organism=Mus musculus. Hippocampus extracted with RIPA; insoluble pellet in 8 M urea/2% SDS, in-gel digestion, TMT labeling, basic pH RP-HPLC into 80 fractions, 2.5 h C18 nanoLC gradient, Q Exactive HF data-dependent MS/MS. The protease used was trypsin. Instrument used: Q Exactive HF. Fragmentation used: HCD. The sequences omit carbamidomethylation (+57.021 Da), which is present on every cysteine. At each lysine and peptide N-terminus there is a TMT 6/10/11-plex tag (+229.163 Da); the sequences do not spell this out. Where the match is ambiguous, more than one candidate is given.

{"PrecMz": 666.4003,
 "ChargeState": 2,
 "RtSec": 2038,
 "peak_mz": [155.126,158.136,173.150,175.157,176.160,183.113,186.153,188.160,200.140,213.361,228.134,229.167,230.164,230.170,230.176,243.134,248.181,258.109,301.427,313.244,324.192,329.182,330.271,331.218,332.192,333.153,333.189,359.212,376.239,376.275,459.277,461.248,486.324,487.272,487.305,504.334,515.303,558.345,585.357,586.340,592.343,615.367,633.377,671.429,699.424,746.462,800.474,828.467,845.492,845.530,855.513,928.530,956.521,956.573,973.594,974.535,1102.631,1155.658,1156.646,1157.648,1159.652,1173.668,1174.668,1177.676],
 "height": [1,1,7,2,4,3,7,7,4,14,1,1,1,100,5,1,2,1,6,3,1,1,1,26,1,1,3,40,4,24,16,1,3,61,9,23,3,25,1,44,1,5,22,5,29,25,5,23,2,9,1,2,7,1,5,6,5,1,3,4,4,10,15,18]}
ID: EQVLEQK [99%]
Modified residues: only the fixed ones | Molecular formula: C53[13C]8H104N12[15N]2O18 | Share of listed intensity explained: 76% | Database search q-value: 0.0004 | Protein's organism: Mus musculus | Precursor neutral mass: 1330.786 Da
Assigned peaks:
* 230.170 = tag ion
* 487.272 = b_2
* 586.340 = b_3
* 359.212 = b_1
* 699.424 = b_4
* 331.218 = a_1
* 746.462 = y_4
* 558.345 = a_3
* 376.275 = y_1
* 504.334 = y_2
* 828.467 = b_5
* 633.377 = y_3
* 459.277 = a_2
* 845.530 = y_5
* 956.521 = b_6
* 671.429 = a_4
* 973.594 = y_6
* 800.474 = a_5
* 615.367 = y_3-H2O
* 200.140 = int QV-CO
* 486.324 = y_2-H2O
* 928.530 = a_6
* 258.109 = int EQ
* 243.134 = int LE
* 228.134 = int QV